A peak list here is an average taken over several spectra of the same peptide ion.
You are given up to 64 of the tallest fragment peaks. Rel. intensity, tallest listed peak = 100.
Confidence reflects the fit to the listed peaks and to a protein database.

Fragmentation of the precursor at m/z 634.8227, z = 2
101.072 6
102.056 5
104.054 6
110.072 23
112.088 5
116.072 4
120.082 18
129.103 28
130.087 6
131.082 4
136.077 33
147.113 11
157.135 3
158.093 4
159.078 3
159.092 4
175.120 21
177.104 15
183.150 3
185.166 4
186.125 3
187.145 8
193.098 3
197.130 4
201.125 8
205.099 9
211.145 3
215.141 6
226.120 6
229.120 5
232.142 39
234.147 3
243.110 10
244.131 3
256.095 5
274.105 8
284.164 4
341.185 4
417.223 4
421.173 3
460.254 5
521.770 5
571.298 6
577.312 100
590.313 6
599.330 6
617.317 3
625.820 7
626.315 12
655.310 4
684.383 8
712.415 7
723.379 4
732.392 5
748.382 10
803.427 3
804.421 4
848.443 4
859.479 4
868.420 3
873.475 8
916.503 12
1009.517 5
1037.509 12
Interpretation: DGYGFLRVEGR
Est. probability: 90%
Other candidates: n/a
Modifications: none; Calculated monoisotopic mass: 1267.6309 Da; Source protein: Ribonuclease R (rnr, P21499); Location: 94-104
Annotation:
y1 +R 175.12
y2 +G 232.14
y4 +VE 460.25
y10(2+) 577.31
b9 1037.51
y1-NH3 158.09
y5-NH3 599.33
y6-NH3 712.42
y7-NH3 859.48
y8-NH3 916.50
a9 1009.52
prec-H2O(2+) 625.82
prec-NH3(2+) 626.32
int GF-CO 177.10
int VE-CO 201.13
int GF 205.10
int VE 229.12
immonium E 102.06
immonium R-NH3 112.09
immonium F 120.08
immonium Y 136.08

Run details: Taxon: Escherichia coli. For these spectra the fragmentation method was HCD.